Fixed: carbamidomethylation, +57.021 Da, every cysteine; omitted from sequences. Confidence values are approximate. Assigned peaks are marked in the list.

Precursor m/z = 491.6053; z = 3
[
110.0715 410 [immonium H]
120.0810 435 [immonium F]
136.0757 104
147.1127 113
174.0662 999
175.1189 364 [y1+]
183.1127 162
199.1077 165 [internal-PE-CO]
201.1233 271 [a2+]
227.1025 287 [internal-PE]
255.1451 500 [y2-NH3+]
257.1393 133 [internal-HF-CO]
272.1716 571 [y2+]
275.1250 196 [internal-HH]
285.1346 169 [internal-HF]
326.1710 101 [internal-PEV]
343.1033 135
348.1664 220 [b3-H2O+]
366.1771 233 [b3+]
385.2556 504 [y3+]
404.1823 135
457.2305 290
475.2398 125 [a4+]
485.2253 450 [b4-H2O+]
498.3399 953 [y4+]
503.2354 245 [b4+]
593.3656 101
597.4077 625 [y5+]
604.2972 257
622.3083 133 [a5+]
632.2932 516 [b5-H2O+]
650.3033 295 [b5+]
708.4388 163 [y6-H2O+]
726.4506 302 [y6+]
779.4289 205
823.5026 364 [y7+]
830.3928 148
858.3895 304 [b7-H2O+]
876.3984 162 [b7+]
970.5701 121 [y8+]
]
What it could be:
1) EVHHFPEVILPR | near certain
Modifications: none
Elemental formula: C69H105N19O17
Share of listed intensity explained: 78%
Cleavages seen: 9 of 11
Observed mass: 1471.794 Da

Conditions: Species in the dataset: Spodoptera frugiperda and Trichoplusia ni. Sample details: strain: Sf21; material: cells; extract: tryptic peptides, high pH reversed-phase prefractionated; method: MaxQuant Andromeda peak list, HCD FTMS. Proteins were cut into peptides with trypsin. Fragment peaks have been charge-reduced to 1+ wherever their charge could be determined.